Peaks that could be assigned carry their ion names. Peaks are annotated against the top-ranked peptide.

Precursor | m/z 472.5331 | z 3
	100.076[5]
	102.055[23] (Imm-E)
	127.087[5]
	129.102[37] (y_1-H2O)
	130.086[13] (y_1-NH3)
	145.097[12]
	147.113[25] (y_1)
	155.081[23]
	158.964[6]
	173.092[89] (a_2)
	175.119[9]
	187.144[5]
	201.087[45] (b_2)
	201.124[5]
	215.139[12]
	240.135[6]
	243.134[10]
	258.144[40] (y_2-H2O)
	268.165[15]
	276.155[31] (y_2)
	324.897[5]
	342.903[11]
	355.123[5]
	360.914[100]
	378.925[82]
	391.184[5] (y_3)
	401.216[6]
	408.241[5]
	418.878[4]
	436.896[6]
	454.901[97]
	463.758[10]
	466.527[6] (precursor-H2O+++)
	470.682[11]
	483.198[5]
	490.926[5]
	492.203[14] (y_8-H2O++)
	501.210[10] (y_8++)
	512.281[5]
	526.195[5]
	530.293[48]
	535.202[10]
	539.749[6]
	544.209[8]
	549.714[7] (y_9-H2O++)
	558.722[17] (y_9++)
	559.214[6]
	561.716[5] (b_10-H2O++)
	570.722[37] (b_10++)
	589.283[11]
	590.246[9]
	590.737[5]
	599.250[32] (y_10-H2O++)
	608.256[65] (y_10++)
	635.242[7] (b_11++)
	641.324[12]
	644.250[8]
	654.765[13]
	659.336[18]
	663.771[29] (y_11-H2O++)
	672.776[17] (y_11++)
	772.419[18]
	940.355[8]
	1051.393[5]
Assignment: AEVDESKVEDEK with a calcium ion in place of two protons (+37.947 Da); the site is not settled 0.90
Observed mass: 1414.577 Da

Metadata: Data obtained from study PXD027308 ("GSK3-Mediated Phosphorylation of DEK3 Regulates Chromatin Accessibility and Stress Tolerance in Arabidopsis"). In terms of species, the sample is from Arabidopsis thaliana. The sample: material: seedling nuclei; time: 10 days old; genotype: DEK3-GFP wild type; treatment: GFP immunoprecipitation; extract: anti-GFP pull-down of cross-linked nuclear extract. Digestion enzyme: trypsin. For these measurements the instrument was Q Exactive and fragmentation was done by HCD.